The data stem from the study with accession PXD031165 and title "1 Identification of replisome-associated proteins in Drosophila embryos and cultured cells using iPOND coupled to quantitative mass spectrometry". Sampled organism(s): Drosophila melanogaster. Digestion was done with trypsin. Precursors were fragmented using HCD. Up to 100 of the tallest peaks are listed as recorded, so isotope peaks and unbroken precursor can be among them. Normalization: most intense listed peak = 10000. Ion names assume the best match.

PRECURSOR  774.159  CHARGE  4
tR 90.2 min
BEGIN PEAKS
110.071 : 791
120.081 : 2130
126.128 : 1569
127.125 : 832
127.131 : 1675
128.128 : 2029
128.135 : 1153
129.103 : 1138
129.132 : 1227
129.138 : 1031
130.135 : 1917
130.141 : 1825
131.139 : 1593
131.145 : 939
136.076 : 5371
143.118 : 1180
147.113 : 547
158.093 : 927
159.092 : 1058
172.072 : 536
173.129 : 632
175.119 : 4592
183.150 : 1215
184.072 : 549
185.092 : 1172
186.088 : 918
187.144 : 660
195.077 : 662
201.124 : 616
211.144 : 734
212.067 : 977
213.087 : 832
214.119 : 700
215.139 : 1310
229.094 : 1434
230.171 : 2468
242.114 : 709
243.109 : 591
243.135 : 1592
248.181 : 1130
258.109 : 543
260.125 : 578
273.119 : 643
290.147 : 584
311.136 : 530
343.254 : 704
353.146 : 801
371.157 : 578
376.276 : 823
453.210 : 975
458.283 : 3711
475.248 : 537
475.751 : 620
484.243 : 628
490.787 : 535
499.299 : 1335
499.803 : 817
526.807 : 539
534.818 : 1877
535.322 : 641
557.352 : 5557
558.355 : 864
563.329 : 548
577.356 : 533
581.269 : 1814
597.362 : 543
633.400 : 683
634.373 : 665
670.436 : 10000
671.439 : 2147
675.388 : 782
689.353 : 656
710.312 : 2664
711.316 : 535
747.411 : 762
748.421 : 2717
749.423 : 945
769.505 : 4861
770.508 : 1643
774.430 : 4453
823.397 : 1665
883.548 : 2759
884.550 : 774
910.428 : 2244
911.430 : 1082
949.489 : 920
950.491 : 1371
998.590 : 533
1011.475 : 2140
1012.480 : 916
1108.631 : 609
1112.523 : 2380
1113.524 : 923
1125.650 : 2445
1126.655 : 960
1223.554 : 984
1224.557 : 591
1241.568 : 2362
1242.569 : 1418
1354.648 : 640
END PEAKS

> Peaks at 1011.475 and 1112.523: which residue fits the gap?
Difference 101.048, in line with threonine (T) (residue mass 101.048).

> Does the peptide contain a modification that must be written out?
Yes - a TMT 6/10/11-plex tag on the N-terminus.

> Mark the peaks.
y1 175.119
y2 290.147
y3 453.210
y4 581.269
y5 710.312
y6 823.397
y7 910.428
y8 1011.475
y9 1112.523
y10 1241.568
y11 1354.648
b1 343.254
b2 458.283
b3 557.352
b4 670.436
b5 769.505
b6 883.548
b9 1125.650
y1-NH3 158.093
y2-NH3 273.119
y10-H2O 1223.554
b9-NH3 1108.631
internal SL-CO 173.129
internal NA 186.088
internal TI-CO 187.144
internal SL 201.124
internal VN 214.119
internal TI 215.139
internal NN 229.094
internal TGT-H2O 242.114
internal NAG 243.109
internal IE 243.135
internal EQ 258.109
internal TGT 260.125
imm Y 136.076
tag ion 230.171
reporter 126.128
reporter 127.125
reporter 127.131
reporter 128.128
reporter 128.135
reporter 129.132
reporter 129.138
reporter 130.135
reporter 130.141
reporter 131.139
reporter 131.145
b3 M+1 558.355
b4 M+1 671.439
y5 M+1 711.316
b5 M+1 770.508
b6 M+1 884.550
y7 M+1 911.430
y8 M+1 1012.480
y9 M+1 1113.524
b9 M+1 1126.655
y10-H2O M+1 1224.557
y10 M+1 1242.569

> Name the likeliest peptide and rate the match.
1. (tmt)-LDVLVNNAGIIETGTIETTSLEQYDR | secure

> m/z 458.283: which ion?
It is b2 at m/z 458.283: the first 2 residues (LD), charge 1+.

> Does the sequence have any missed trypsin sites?
It has none.

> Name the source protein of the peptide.
RH24570p (CG2907, Q8IGG7), residues 97 to 122; it is shared, with other genes numbering 1.

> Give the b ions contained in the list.
b1, b2, b3, b4, b5, b6 and b9.